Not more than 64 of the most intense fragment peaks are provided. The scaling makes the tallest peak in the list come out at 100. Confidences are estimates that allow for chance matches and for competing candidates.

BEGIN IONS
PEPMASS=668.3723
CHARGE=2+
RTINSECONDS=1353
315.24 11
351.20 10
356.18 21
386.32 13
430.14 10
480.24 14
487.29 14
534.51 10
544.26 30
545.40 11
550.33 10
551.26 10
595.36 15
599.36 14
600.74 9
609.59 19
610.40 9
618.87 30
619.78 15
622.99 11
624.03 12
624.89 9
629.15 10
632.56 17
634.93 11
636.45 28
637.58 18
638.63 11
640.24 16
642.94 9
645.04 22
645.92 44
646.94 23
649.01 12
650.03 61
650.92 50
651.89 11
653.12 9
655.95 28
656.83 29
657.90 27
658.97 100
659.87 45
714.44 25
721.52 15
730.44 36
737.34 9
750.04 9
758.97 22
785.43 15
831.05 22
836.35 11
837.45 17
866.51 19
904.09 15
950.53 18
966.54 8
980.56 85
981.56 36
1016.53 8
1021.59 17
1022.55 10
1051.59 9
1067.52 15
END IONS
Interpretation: AAAAAPAAAAAAAAPAK, probability 0.55
Neutral mass: 1334.730 Da
Ions assigned: 315.24 (y3+), 386.32 (y4+), 599.36 (y7+), 980.56 (y12+), 1051.59 (y13+), 356.18 (b5+), 595.36 (b8+), 737.34 (b10+), 950.53 (b13+), 1021.59 (b14+), 866.51 (y11-NH3+), 658.97 (precursor-H2O++), 981.56 (y12+ 13C), 1022.55 (b14+ 13C)

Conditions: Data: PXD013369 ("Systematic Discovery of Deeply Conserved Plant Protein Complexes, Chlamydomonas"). Biological source: Chlamydomonas reinhardtii. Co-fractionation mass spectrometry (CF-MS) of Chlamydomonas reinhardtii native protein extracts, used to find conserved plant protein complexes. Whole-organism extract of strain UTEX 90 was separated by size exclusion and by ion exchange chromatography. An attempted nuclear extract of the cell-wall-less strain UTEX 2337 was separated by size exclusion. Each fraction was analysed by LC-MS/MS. Enzyme used for proteolysis: trypsin. Which fragmentation method? CID. Fragments were measured at unit resolution, so match them within 0.5 m/z.